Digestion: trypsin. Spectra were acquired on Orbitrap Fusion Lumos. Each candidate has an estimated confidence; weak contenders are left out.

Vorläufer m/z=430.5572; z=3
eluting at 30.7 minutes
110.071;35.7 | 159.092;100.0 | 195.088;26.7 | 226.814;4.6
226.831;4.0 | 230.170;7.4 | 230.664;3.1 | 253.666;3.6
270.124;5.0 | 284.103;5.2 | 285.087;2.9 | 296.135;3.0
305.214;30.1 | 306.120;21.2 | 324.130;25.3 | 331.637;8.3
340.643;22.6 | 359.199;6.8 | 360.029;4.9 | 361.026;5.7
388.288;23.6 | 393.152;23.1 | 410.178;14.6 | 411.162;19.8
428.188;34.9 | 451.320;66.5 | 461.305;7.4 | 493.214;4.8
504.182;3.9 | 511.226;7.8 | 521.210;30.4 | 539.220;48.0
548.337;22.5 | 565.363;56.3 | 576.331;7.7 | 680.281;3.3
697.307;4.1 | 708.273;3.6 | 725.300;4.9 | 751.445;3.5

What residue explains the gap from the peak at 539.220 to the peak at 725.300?
The step is 186.080; tryptophan (W) has residue mass 186.079 and matches it.

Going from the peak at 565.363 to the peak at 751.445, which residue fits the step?
Gap: 186.082 | Match: tryptophan (W) | Residue mass: 186.079

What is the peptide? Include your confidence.
HGESQWNK(tmtpro) [99%]

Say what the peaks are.
y1 451.32
y2 565.36
y3 751.45
b2 195.09
b3 324.13
b4 411.16
b5 539.22
b6 725.30
y2-NH3 548.34
b3-H2O 306.12
b4-H2O 393.15
b5-H2O 521.21
b6-NH3 708.27
a3 296.14
a5 511.23
a6 697.31
imm H 110.07
imm W 159.09
tag ion 305.21

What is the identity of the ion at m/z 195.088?
Peak m/z 195.088 -> b2: the first 2 residues (HG), charge 1+.

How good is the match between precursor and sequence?
Taking 430.5568 as the calculated m/z, the error equals +1.0 ppm.

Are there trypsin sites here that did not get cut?
Missed cleavages: none.

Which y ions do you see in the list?
y1, y2 and y3.